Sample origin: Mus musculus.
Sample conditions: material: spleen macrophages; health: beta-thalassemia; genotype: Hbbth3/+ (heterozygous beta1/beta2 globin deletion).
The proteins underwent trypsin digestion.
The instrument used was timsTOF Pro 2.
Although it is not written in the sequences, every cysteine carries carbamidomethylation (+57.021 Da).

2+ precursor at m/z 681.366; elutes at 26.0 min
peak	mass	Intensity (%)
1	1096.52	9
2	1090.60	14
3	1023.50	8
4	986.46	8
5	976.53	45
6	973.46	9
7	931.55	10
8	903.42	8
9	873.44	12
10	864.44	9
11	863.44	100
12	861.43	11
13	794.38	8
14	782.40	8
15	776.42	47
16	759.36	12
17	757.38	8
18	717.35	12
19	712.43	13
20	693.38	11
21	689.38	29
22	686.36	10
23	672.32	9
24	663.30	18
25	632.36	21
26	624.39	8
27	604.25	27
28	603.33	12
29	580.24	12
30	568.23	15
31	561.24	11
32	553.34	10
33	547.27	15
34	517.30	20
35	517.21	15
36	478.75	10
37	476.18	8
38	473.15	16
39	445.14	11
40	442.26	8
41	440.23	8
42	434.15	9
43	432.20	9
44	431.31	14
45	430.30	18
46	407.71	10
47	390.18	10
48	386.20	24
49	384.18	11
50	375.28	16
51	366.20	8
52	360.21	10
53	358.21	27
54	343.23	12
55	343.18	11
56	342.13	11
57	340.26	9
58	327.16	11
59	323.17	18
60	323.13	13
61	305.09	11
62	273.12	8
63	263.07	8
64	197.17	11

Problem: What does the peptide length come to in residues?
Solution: Residues: 14.

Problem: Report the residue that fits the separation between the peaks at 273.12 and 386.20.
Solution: The spacing comes out at 113.08. That corresponds to leucine or isoleucine (L/I), residue mass 113.08.

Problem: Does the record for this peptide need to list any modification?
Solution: No, none to report.

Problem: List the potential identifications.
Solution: GSQLLSSGSDGLLK
Match confidence: high

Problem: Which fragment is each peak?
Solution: 430.30 y4; 632.36 y6; 689.38 y7; 776.42 y8; 863.44 y9; 976.53 y10; 273.12 b3; 386.20 b4; 358.21 a4